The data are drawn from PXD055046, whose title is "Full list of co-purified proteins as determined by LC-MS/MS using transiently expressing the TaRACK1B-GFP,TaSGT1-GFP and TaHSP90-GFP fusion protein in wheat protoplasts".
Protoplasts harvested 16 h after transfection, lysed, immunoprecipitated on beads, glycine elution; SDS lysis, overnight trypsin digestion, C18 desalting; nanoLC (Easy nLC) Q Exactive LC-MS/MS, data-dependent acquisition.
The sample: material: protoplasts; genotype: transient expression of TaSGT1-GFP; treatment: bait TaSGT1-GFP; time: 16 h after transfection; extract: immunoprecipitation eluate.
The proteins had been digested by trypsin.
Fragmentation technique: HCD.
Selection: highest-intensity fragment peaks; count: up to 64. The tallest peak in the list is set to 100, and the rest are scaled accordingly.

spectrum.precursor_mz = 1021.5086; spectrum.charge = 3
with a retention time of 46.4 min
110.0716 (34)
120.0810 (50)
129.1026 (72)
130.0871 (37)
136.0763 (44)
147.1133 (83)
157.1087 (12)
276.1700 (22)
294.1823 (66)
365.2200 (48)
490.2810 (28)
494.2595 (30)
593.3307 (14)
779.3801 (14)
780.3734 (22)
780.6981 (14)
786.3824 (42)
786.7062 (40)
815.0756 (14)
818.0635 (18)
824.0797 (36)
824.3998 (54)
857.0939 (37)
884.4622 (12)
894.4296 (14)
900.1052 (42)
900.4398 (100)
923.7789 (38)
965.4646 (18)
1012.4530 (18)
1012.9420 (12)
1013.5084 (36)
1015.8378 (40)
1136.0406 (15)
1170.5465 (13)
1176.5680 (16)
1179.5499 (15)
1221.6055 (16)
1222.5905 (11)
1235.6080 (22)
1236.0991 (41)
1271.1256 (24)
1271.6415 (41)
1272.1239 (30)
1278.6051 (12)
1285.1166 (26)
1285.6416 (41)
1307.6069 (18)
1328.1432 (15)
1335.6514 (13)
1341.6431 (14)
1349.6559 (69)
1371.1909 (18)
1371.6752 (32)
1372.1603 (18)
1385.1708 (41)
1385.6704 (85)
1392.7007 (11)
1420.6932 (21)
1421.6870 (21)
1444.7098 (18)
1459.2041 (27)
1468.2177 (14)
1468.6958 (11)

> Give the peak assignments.
y1 +K = 147.1133, y2 +F = 294.1823, y3 +A = 365.2200, y4 +E = 494.2595, y5 +V = 593.3307, b4 = 490.2810, b8 = 884.4622, b9 +E = 1013.5084, b10 +Y = 1176.5680, b11 +M = 1307.6069, b12 +I = 1420.6932, b13 2+ +H = 779.3801, b16 2+ +SER = 965.4646, b21 2+ = 1235.6080, b22 2+ +V = 1285.1166, b23 2+ +E = 1349.6559, b24 2+ +A = 1385.1708, y1-H2O = 129.1026, y1-NH3 = 130.0871, y2-H2O = 276.1700, y22-NH3 2+ = 1278.6051, y25-H2O 2+ = 1444.7098, b20-NH3 2+ = 1170.5465, a12 = 1392.7007, p-NH3 3+ = 1015.8378, imm. H = 110.0716, imm. F = 120.0810, imm. Y = 136.0763, b21 2+ iso1 = 1236.0991, b24 2+ iso1 = 1385.6704, b12 iso1 = 1421.6870

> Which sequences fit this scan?
RGIYPPAEEYMIHSERPNESLVEAFK 99%

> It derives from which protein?
Coatomer subunit beta' (LOC123127274, A0A3B6NPF2), residues 850 to 875; it is shared, with other genes numbering 3.

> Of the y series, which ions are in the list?
y1, y2, y3, y4 and y5.

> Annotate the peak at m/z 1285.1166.
m/z 1285.1166 is due to b22 2+, that is, the first 22 residues (RGIYPPAEEYMIHSERPNESLV), charge 2+.